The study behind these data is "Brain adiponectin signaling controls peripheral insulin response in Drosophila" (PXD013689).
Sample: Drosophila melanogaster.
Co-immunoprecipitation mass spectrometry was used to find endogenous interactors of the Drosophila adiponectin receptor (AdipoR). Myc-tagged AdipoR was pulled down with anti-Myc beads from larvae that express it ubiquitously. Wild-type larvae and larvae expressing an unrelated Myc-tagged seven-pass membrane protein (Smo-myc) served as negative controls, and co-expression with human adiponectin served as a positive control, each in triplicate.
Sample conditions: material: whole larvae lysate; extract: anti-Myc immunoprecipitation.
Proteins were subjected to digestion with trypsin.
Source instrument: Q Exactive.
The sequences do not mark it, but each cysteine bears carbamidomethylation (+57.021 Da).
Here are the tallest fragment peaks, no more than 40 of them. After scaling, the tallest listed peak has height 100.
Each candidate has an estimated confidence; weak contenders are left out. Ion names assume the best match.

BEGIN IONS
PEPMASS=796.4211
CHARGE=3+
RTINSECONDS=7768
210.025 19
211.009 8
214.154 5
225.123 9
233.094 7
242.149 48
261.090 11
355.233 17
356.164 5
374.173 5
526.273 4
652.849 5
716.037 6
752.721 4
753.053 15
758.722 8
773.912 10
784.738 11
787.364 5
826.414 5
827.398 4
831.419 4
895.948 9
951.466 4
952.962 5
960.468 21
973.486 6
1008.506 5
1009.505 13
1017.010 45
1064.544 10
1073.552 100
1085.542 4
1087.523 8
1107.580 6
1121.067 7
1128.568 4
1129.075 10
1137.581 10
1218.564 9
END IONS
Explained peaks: y12²⁺ at 652.849, y14²⁺ at 773.912, y15²⁺ at 831.419, y16²⁺ at 895.948, y17²⁺ at 960.468, y18²⁺ at 1017.010, y19²⁺ at 1073.552, y19³⁺ at 716.037, y20²⁺ at 1137.581, y20³⁺ at 758.722, b2 at 242.149, b3 at 355.233, b19²⁺ at 1085.542, b20²⁺ at 1121.067, y17-H2O²⁺ at 951.466, y18-NH3²⁺ at 1008.506, y19-H2O²⁺ at 1064.544, y20-H2O²⁺ at 1128.568, y20-NH3²⁺ at 1129.075, b2-NH3 at 225.123, a2 at 214.154
Likeliest peptide: IQLLEEDLERSEERLGSATAK (prob. 0.99)
Share of listed intensity explained: 69%
Bond coverage: 10 of 20
Neutral mass: 2386.241 Da
Residues the ladder does not order: L8-E9, R10-T19